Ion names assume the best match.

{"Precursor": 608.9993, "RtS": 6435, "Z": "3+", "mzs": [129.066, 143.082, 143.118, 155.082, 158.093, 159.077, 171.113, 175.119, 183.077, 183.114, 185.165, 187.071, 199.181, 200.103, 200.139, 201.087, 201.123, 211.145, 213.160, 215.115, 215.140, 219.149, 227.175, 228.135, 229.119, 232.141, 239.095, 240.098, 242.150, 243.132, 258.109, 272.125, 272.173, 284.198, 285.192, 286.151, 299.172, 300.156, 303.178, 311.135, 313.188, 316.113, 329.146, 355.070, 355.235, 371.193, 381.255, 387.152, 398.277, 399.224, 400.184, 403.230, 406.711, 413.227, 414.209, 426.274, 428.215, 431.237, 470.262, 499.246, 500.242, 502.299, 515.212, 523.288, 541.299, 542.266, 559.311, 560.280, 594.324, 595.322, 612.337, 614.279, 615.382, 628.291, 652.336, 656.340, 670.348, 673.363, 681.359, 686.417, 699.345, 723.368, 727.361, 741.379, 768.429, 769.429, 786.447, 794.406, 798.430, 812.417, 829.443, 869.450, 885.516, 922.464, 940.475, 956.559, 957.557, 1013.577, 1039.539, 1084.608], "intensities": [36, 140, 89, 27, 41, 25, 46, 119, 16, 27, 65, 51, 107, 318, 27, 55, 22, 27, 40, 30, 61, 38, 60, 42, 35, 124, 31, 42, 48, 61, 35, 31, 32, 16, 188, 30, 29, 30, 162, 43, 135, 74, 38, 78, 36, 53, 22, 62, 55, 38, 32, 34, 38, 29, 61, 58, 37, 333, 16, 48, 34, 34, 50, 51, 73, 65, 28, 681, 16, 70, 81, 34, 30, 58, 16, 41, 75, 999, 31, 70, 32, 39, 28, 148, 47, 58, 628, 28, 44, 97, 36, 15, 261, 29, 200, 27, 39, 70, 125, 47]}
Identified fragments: [(175.119, "y1"), (232.141, "y2"), (303.178, "y3"), (431.237, "y4"), (560.280, "y5"), (673.363, "y6"), (786.447, "y7"), (885.516, "y8"), (1013.577, "y9"), (1084.608, "y10"), (143.082, "b2"), (200.103, "b3"), (313.188, "b4"), (426.274, "b5"), (541.299, "b6"), (612.337, "b7"), (741.379, "b8"), (812.417, "b9"), (940.475, "b10"), (1039.539, "b11"), (158.093, "y1-17"), (215.115, "y2-17"), (286.151, "y3-17"), (413.227, "y4-18"), (414.209, "y4-17"), (542.266, "y5-18"), (656.340, "y6-17"), (769.429, "y7-17"), (523.288, "b6-18"), (594.324, "b7-18"), (723.368, "b8-18"), (794.406, "b9-18"), (922.464, "b10-18"), (285.192, "a4"), (398.277, "a5"), (129.066, "internal-AG"), (143.118, "internal-GL-28"), (159.077, "internal-DA-28"), (171.113, "internal-GL"), (183.077, "internal-AE-18"), (185.165, "internal-VI-28"), (187.071, "internal-DA"), (199.181, "internal-LL-28"), (200.139, "internal-QV-28"), (201.087, "internal-AE"), (201.123, "internal-LD-28"), (213.160, "internal-VI"), (215.140, "internal-LE-28"), (227.175, "internal-LL"), (228.135, "internal-QV"), (229.119, "internal-LD"), (240.098, "internal-EQ-18"), (242.150, "internal-AGL"), (243.132, "internal-LE"), (258.109, "internal-EQ"), (272.125, "internal-AEA"), (284.198, "internal-GLL"), (299.172, "internal-AQV"), (300.156, "internal-LDA"), (311.135, "internal-EAQ-18"), (316.113, "internal-DAE"), (329.146, "internal-EAQ"), (355.235, "internal-AGLL"), (371.193, "internal-LEQ"), (387.152, "internal-DAEA"), (399.224, "internal-GLLD"), (400.184, "internal-AEAQ"), (428.215, "internal-EAQV")]
Sequence: AAGLLDAEAQVILEQAGR
Certainty: very strong
Next best: nothing close
Modifications: none | Elemental formula: C78H133N23O27 | Theoretical neutral mass: 1823.9741 Da | Error: +1.1 ppm | Bonds covered: 16 of 17 | Source protein: Cell division protein ZapA (Pden_1881, A1B382) | Position in protein: 28-45 | Observed mass: 1823.976 Da

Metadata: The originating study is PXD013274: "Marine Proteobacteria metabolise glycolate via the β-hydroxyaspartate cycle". Sample: Paracoccus denitrificans PD1222. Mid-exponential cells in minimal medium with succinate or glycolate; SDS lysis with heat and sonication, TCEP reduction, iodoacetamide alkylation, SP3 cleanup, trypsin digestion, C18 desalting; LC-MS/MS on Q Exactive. Recorded for this sample: strain: PD1222; material: cells; time: mid-exponential phase; extract: SDS lysate, tryptic peptides (SP3). Digest: trypsin. Source instrument: Q Exactive.